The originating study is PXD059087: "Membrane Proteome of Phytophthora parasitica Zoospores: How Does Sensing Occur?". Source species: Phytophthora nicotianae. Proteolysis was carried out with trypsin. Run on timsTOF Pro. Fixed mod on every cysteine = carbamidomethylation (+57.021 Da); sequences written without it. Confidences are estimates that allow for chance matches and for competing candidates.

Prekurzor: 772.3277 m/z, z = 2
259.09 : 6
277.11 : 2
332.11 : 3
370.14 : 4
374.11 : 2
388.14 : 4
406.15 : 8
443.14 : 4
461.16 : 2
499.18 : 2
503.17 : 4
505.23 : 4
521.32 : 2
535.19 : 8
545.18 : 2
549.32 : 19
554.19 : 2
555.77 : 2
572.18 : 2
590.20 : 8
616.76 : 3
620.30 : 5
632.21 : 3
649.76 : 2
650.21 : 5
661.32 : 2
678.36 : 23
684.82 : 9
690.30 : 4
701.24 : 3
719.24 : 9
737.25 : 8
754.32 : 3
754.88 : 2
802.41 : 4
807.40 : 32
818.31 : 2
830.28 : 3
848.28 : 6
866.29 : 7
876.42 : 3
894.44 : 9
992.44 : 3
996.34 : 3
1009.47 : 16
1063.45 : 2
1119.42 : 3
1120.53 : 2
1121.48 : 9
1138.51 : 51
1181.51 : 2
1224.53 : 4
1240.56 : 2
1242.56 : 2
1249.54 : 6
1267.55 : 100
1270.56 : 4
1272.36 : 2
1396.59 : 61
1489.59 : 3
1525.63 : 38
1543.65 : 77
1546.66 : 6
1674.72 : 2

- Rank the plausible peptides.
  VHVNVEESDEEEE (prob. 0.99)

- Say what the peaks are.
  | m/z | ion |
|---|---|
| 259.09 | y2-H2O |
| 332.11 | int ESD |
| 388.14 | y3-H2O |
| 406.15 | y3 |
| 503.17 | int DEEE |
| 505.23 | b9++ |
| 521.32 | a5 |
| 535.19 | y4 |
| 549.32 | b5 |
| 632.21 | y5-H2O |
| 650.21 | y5 |
| 678.36 | b6 |
| 690.30 | b12-NH3++ |
| 719.24 | y6-H2O |
| 737.25 | y6 |
| 807.40 | b7 |
| 848.28 | y7-H2O |
| 866.29 | y7 |
| 876.42 | b8-H2O |
| 894.44 | b8 |
| 992.44 | b9-NH3 |
| 1009.47 | b9 |
| 1121.48 | b10-NH3 |
| 1138.51 | b10 |
| 1249.54 | b11-H2O |
| 1267.55 | b11 |
| 1396.59 | b12 |
| 1543.65 | parent |